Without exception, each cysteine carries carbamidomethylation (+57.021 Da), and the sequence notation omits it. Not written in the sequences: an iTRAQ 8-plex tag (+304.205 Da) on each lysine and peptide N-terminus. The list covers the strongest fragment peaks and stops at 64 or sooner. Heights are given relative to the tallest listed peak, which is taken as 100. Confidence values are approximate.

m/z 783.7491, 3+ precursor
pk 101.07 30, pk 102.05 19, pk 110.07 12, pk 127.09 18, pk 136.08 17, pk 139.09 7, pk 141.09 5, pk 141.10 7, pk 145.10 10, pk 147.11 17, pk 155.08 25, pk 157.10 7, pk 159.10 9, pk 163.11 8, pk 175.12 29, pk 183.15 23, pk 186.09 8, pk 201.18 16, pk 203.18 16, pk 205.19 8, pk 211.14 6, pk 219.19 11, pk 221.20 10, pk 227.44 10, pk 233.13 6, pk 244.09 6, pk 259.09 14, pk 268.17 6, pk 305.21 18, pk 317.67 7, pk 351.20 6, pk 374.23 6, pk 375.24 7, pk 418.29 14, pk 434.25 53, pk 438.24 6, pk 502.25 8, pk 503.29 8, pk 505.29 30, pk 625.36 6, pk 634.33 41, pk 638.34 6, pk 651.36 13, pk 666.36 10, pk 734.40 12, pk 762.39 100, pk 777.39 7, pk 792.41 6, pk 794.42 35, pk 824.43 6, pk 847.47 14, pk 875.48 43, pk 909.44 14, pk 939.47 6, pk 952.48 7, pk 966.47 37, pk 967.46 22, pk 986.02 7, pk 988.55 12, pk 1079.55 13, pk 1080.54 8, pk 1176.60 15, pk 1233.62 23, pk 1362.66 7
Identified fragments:
y1 +R 175.12
y3 +TV 375.24
y4 +Q 503.29
y5 +Y 666.36
y6 +Q 794.42
y7 +D 909.44
y8 +G 966.47
y9 +L 1079.55
y10 +P 1176.60
y11 +G 1233.62
b1 +E 434.25
b2 +A 505.29
b3 +E 634.33
b4 +Q 762.39
b5 +L 875.48
b6 +L 988.55
y6-NH3 777.39
a4 734.40
GP-CO internal 127.09
GP internal 155.08
PL-CO internal 183.15
QG internal 186.09
PL internal 211.14
DQ internal 244.09
imm(Q) 101.07
imm(E) 102.05
imm(Y) 136.08
tag ion 305.21
Interpretation: EAEQLLQGPLGDQYQTVR
Estimated confidence: high, 99%
Lower-ranked matches: none close
Chemical formula: C95[13C]7H165N28[15N]O34
Monoisotopic mass: 2348.2279 Da
Backbone bonds with an ion: 16 of 17
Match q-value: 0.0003
Neutral mass: 2348.225 Da

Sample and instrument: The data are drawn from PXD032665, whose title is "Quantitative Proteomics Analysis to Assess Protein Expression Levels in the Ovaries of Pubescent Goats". The sample comes from Capra hircus. Conditions of this sample: strain: Anhui white goat; material: ovary; itraq mix: prepubertal and pubertal ovaries. The proteins underwent trypsin digestion. What were the spectra measured on? Q Exactive HF.